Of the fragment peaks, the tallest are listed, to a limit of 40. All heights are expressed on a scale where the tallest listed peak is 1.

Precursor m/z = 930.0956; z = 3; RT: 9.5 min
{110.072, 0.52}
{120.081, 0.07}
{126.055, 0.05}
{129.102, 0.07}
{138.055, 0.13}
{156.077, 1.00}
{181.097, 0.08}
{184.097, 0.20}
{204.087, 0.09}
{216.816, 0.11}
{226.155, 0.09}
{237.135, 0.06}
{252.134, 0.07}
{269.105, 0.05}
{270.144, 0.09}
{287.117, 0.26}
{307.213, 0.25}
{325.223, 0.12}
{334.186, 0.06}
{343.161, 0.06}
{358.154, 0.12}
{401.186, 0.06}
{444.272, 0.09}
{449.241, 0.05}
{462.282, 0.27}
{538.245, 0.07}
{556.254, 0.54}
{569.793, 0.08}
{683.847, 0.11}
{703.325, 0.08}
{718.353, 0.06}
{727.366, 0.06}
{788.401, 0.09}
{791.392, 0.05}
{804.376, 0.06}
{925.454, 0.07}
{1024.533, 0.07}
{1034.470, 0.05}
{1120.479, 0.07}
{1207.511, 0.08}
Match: KPVHPNDHVNK[+100.0160]SQSSNDTFPTAMH - high, 90%
Monoisotopic mass: 2787.2671 Da | Intensity explained: 86% | Bonds covered: 17 of 23 | Protein: Fumarate hydratase, mitochondrial (Fh, P97807) | Taxon: Mus musculus | Measured neutral mass: 2787.265 Da | Peptide ends: one end was not made by the enzyme
Explained peaks:
110.07,immonium H
120.08,immonium F
156.08,y1
226.16,b2
237.14,internal VH
252.13,internal PTA-18
269.11,y2-18
270.14,internal PTA
287.12,y2
307.21,b3-18
325.22,b3
334.19,internal PVH
343.16,y6-18^2
358.15,y3
401.19,internal PTAM
444.27,b4-18
462.28,b4
538.25,y5-18
556.25,y5
569.79,b10^2
683.85,b11^2
703.33,y6
718.35,b12-18^2
727.37,b12^2
788.40,b7
791.39,b13^2
804.38,y7
925.45,b8
1024.53,b9
1034.47,b18-18^2
1120.48,y10
1207.51,y11

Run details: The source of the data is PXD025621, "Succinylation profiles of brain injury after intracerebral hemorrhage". The sample was prepared from Mus musculus. The sample: strain: C57BL/6; material: brain tissue; treatment: sham (saline injection); time: 3 days after surgery; extract: succinyllysine-enriched peptides. Protein digestion was performed with trypsin. Acquisition: HCD on Q Exactive HF.